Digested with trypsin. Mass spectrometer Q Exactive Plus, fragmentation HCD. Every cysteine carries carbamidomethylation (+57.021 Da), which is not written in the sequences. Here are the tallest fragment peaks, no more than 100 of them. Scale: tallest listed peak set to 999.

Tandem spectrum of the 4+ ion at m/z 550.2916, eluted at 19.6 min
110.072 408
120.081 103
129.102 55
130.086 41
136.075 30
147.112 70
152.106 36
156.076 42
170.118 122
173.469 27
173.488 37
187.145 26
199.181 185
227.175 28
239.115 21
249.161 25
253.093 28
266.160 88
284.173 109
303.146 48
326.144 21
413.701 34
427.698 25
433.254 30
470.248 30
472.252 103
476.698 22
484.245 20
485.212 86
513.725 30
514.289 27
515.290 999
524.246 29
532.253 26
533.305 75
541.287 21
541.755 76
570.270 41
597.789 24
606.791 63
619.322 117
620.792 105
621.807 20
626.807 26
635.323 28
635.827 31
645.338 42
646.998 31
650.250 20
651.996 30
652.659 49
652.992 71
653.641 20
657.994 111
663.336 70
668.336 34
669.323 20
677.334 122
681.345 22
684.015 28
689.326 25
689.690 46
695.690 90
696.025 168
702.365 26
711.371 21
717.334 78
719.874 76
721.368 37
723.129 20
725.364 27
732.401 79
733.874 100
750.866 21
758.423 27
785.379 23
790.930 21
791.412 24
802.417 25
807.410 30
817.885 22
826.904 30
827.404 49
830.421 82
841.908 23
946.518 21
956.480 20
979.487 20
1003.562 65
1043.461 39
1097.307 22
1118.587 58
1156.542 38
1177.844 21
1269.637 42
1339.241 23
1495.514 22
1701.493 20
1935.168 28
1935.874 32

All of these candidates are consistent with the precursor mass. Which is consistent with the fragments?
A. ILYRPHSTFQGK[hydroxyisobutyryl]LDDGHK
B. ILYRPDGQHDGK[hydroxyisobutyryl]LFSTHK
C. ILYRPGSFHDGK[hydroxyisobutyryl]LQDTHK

B; ILYRPDGQHDGK[hydroxyisobutyryl]LFSTHK. b and y ions with a match: 6 for A, 14 for B and 6 for C.

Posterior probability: 90%
Annotated peaks: y1 (147.112), y2 (284.173), y4 (472.252), y5 (619.322), y6 (732.401), y8 (1003.562), y9 (1118.587), y14 2+ (826.904), y16 3+ (657.994), y17 3+ (695.690), b2 (227.175), b6 (758.423), b11 2+ (626.807), b12 2+ (733.874), y1-H2O (129.102), y1-NH3 (130.086), y2-H2O (266.160), b12-NH3 2+ (725.364), a2 (199.181), internal STH (326.144), internal LYR (433.254), internal HDGK[hydroxyisobutyryl] (524.246), internal YRPD (532.253), internal PDGQHD (650.250), imm(H) (110.072), imm(F) (120.081), imm(Y) (136.075), y17 3+ M+1 (696.025), y14 2+ M+1 (827.404)